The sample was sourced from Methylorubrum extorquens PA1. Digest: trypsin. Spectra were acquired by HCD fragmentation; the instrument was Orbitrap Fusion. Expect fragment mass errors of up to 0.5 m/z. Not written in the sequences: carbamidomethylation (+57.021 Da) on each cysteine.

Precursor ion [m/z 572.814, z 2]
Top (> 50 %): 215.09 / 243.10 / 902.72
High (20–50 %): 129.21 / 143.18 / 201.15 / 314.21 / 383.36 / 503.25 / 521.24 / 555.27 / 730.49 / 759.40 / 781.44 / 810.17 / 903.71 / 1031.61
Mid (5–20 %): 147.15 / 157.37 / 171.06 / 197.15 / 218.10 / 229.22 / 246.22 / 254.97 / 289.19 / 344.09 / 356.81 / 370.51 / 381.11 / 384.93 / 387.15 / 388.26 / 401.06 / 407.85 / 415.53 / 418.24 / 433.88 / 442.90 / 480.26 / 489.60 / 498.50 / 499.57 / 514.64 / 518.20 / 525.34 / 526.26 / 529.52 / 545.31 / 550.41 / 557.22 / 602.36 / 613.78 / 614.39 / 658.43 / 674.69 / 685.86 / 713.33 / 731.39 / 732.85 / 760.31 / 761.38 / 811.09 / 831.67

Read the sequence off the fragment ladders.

Precursor (2+) at m/z 572.814: neutral mass 1143.613 Da.

y series, reading in from the C-terminus, initial value water plus a proton (19.018):
y1 147.15: +128.13 = K/Q
y2 218.10: +70.95 = A
y3 289.19: +71.09 = A
y4 388.26: +99.07 = V
y5 503.25: +114.99 = D
y6 602.36: +99.11 = V
y7 730.49: +128.13 = K/Q
y8 831.67: +101.18 = T
y9 902.72: +71.05 = A
y10 1031.61: +128.89 = E
Final y -> MH+: 113.01 = L/I

The b series is read from the N-terminus and starts from a proton (1.007):
b2 243.10: +242.09 = a gap that could be E + L/I, or K/Q + N
b3 314.21: +71.11 = A

IEATQVDVAAK matches; calculated mass 1143.614 Da. Caveat: nothing in these steps tells L from I or K from Q.

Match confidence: 0.99
Fragment assignments: y1-H2O = 129.21; y1 = 147.15; y2-NH3 = 201.15; a2 = 215.09; y2 = 218.10; b2 = 243.10; y3 = 289.19; b3 = 314.21; y4 = 388.26; y5 = 503.25; b5-H2O = 525.34; y6 = 602.36; y7 = 730.49; y7 M+1 = 731.39; y8 = 831.67; y9 = 902.72; y9 M+1 = 903.71; y10 = 1031.61